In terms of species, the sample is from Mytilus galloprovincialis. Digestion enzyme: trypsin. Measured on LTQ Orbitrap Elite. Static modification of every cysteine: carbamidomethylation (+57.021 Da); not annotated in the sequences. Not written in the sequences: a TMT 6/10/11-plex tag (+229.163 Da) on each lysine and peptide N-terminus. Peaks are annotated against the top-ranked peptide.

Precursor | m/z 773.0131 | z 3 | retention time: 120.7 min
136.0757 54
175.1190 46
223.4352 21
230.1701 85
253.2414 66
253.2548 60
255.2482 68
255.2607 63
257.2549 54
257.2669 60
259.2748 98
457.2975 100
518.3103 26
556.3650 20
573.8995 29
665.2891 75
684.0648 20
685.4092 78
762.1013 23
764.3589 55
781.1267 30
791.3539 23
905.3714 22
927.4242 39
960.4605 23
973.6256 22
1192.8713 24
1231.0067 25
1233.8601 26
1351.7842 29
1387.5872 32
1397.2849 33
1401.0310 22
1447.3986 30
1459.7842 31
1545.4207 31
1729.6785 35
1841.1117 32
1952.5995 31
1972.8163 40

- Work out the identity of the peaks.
  457.2975 -> b2, 230.1701 -> tag ion, 685.4092 -> b4, 665.2891 -> y5, 764.3589 -> y6, 136.0757 -> immonium Y, 175.1190 -> y1, 927.4242 -> y7, 960.4605 -> b6, 556.3650 -> b3

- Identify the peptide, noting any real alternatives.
  LNVECDDNNSYVTEMER (0.99)

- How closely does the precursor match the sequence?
  Referenced to the computed m/z of 773.0140, the error is -1.1 ppm.

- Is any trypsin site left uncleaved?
  None.